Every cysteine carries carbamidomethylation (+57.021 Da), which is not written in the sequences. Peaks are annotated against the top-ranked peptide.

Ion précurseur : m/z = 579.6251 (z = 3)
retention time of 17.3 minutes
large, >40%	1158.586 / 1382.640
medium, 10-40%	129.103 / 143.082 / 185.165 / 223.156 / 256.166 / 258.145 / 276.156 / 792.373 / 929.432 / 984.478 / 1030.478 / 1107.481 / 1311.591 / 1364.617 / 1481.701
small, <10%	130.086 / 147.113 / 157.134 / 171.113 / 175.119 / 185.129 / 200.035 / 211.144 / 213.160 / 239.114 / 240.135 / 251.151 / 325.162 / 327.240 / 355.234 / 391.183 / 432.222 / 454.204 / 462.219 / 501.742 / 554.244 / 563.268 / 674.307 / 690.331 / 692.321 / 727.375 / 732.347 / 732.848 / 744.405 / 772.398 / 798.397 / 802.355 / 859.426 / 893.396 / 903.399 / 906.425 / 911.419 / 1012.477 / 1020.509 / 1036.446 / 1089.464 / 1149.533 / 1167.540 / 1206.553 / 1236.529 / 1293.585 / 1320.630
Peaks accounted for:
147.11	y1 +K
276.16	y2 +E
391.18	y3 +D
462.22	y4 +A
563.27	y5 +T
792.37	y7 +TQ
929.43	y8 +H
1030.48	y9 +T
1167.54	y10 +H
1311.59	y12 +GS
1382.64	y13 +A
1481.70	y14 +V
143.08	b2 +AA
256.17	b3 +L
355.23	b4 +V
129.10	y1-H2O
130.09	y1-NH3
258.15	y2-H2O
911.42	y8-H2O
1012.48	y9-H2O
1149.53	y10-H2O
1293.59	y12-H2O
1364.62	y13-H2O
732.35	y14-H2O^2+
327.24	a4
157.13	int AL-CO
171.11	int VA
185.13	int AL
185.17	int LV-CO
213.16	int LV
239.11	int HT
Best match: AALVAGSHTHTQTADEK (prob. 0.99)
Chemical formula: C72H117N23O27 | Monoisotopic mass: 1735.8489 Da | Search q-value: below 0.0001 | Protein: YmdB family metallophosphoesterase (FUT82_07100, A0A0B7GTM3) | Residues: 178-194 | Order not fixed by the main ion series: G6-S7, T11-Q12

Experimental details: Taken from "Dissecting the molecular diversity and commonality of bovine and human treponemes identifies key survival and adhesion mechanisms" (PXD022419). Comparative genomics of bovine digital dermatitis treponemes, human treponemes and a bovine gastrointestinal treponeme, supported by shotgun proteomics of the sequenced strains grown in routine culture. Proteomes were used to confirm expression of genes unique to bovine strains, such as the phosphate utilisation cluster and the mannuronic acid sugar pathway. The sample: organism: Treponema phagedenis; material: cell pellet. Protease: trypsin. Note that the instrument was Q Exactive.